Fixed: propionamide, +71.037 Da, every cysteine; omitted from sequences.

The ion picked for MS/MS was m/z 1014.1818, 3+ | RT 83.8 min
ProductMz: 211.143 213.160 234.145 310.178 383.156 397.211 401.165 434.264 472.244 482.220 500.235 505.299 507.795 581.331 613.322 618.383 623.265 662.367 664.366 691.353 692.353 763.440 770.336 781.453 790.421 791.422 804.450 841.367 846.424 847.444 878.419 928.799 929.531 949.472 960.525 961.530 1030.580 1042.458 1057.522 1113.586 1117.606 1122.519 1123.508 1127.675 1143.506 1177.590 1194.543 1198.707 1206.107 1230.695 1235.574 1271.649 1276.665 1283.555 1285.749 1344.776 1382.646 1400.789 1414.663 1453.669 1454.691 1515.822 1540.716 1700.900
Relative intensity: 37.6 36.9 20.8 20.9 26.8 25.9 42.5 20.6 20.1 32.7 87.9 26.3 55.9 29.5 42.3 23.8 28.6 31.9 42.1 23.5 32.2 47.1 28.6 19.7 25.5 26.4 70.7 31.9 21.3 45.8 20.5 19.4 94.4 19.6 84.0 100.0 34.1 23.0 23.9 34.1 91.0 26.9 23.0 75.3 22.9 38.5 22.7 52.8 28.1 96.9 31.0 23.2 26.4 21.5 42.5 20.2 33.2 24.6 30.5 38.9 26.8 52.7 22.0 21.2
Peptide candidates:
1. EAEAVIPDHCVFASNTSALPIGEIATVSK (confidence 0.99)
PTMs: only the fixed ones; Molecular formula: C133H214N34O45S; Precursor mass error: +0.4 ppm; Explained intensity: 40%; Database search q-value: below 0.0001
Fragment ions:
- 234.145: y2
- 383.156: b4-H2O
- 397.211: internal PIGE
- 401.165: b4
- 434.264: y4
- 472.244: a5
- 482.220: b5-H2O
- 500.235: b5
- 505.299: y5
- 507.795: y10(2+)
- 581.331: internal PIGEIA
- 613.322: b6
- 618.383: y6
- 623.265: internal PDHCV
- 692.353: b7-H2O
- 770.336: internal PDHCVF
- 804.450: y8
- 878.419: b16(2+)
- 1127.675: y11
- 1198.707: y12
- 1206.107: y23-NH3(2+)
- 1235.574: b11
- 1285.749: y13
- 1382.646: b12
- 1453.669: b13
- 1540.716: b14

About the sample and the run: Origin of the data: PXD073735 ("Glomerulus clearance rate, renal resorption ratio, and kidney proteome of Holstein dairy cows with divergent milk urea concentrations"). The sample originates from Bos taurus. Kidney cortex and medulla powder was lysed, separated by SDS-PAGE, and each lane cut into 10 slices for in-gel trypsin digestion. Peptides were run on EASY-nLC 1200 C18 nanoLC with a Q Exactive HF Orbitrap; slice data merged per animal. Experimental condition: strain: German Holstein; material: kidney cortex and medulla; medium: total mixed ration, 15% crude protein. Digestion enzyme: trypsin. Acquisition instrument: Q Exactive HF.